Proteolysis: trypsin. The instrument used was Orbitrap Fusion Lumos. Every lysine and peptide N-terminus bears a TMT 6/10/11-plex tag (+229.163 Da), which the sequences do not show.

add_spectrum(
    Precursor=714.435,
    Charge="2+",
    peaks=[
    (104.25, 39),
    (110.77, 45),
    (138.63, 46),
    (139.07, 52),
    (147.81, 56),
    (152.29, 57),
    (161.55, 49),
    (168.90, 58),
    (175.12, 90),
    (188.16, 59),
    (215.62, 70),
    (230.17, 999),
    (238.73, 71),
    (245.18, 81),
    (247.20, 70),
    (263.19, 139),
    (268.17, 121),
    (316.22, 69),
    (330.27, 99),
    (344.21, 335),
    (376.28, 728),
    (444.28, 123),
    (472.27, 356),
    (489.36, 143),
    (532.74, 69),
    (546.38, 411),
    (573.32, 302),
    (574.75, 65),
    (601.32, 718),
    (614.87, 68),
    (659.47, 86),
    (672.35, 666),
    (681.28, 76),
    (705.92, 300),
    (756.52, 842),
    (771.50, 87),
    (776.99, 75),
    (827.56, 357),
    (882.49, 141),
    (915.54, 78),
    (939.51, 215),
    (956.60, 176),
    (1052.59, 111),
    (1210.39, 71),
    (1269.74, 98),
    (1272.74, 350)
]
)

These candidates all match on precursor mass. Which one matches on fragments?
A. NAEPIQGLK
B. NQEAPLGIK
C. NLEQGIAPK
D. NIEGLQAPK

It's B: NQEAPLGIK. b and y ions matched to peaks: 7 for A, 14 for B, 3 for C and 3 for D.

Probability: 99%
Matched peaks: 230.17 = whole tag, 268.17 = int(PLG), 316.22 = a1, 344.21 = b1, 376.28 = y1, 444.28 = a2, 472.27 = b2, 489.36 = y2, 546.38 = y3, 573.32 = a3, 601.32 = b3, 659.47 = y4, 672.35 = b4, 705.92 = precursor-NH3 2+, 756.52 = y5, 827.56 = y6, 882.49 = b6, 939.51 = b7, 956.60 = y7, 1052.59 = b8